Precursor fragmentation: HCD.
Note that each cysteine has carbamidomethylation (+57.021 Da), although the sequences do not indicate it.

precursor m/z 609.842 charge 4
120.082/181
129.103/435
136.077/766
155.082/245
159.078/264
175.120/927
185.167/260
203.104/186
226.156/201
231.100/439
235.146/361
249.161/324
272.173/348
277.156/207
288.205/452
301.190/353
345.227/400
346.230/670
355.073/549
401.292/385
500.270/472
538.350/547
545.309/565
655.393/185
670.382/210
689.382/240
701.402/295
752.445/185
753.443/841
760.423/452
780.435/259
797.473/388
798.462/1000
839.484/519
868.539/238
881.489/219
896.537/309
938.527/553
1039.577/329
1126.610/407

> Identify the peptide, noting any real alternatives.
KSRPSLQVITEASTGQSQHLIR, probability 0.99

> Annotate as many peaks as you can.
y1 175.12; y6 753.44; y8 938.53; y4 538.35; y2 288.21; y10 1126.61; b7 797.47; y3 401.29; b4++ 235.15; y9 1039.58; b8 896.54; b7-NH3 780.44; a8 868.54; y7 881.49

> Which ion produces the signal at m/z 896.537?
The identity of the m/z 896.537 peak is b8: the first 8 residues (KSRPSLQV), charge 1+.

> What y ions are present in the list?
y1, y2, y3, y4, y6, y7, y8, y9 and y10.

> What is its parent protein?
Follistatin-related protein 4 (FSTL4, Q6MZW2), residues 566 to 587.

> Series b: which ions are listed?
b4, b7 and b8.